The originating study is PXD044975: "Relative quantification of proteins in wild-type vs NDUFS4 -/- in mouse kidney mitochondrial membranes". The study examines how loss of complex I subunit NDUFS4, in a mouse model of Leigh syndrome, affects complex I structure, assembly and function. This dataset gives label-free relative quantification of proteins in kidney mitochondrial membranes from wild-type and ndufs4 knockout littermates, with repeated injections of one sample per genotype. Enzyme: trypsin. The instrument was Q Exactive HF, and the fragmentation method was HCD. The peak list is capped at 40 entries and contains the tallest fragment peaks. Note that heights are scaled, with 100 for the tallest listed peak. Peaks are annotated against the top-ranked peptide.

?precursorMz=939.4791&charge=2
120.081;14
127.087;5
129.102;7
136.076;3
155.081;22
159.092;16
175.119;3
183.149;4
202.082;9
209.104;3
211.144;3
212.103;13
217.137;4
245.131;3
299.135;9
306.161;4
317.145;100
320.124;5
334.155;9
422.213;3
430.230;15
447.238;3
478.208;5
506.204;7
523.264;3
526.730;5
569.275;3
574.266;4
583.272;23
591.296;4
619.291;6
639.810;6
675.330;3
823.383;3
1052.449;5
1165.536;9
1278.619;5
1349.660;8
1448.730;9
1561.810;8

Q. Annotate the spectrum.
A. 127.087 -> internal-PG-CO; 155.081 -> internal-PG; 159.092 -> imm W; 183.149 -> internal-IP-CO; 202.082 -> y3-H2O; 209.104 -> b2; 211.144 -> internal-IP; 212.103 -> internal-PGG; 299.135 -> y4-H2O; 317.145 -> y4; 422.213 -> b5; 430.230 -> y5; 523.264 -> b6; 526.730 -> b11++; 574.266 -> b12-H2O++; 583.272 -> b12++; 619.291 -> b8-H2O; 639.810 -> b13++; 675.330 -> b14++; 823.383 -> b9; 1052.449 -> b11; 1165.536 -> b12; 1278.619 -> b13; 1349.660 -> b14; 1448.730 -> b15; 1561.810 -> b16

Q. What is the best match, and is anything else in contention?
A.
1. HAGGVTGGWDNLLAVIPGGS [0.99]

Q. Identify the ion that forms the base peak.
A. The signal at m/z 317.145 is annotated y4: the last 4 residues (PGGS), charge 1+.

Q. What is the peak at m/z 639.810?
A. The peak at m/z 639.810 is the ion b13++, which here means the first 13 residues (HAGGVTGGWDNLL), charge 2+.

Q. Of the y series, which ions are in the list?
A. y4 and y5.